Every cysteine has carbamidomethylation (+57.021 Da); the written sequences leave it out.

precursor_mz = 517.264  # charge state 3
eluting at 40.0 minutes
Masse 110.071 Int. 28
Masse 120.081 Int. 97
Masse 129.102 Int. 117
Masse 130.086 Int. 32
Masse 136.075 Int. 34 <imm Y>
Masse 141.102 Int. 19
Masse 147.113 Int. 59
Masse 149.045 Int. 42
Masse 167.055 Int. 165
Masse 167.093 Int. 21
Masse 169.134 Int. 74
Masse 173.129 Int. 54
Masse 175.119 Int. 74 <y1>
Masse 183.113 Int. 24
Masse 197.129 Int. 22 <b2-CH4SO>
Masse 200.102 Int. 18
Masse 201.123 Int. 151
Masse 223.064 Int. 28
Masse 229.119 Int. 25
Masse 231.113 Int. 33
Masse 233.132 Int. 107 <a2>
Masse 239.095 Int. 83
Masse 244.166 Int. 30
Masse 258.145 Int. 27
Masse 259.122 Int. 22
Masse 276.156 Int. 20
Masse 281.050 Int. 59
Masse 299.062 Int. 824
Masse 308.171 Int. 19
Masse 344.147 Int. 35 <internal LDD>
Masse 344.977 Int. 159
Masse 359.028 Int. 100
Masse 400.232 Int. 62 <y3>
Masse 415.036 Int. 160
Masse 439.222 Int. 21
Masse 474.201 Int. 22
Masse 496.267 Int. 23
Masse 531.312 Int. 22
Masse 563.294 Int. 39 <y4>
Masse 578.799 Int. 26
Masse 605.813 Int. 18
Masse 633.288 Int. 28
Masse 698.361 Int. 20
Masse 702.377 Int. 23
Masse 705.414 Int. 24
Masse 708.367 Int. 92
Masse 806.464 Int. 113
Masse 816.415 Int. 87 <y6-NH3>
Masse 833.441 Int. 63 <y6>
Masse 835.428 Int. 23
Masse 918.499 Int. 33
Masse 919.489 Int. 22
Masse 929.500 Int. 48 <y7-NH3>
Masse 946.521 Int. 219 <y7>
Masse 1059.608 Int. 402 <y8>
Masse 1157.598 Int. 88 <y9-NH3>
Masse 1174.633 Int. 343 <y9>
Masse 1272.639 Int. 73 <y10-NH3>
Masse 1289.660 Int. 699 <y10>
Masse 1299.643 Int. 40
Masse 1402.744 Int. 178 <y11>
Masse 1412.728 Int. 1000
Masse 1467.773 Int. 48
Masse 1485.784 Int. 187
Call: M[Oxidation]LDDIINRYPQR
Chance of being right: 99%
Mods: oxidation on M1; Calculated mass: 1548.7719 Da; Explained intensity: 38%; Neutral mass: 1548.770 Da

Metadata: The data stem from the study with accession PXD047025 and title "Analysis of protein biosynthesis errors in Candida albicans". The sample derives from Candida albicans. Recorded for this sample: strain: T0; genotype: wild type; material: cells; medium: YPD; time: exponential phase (OD 1.0-1.5). The proteins were cleaved with trypsin. The peptides were measured on Q Exactive.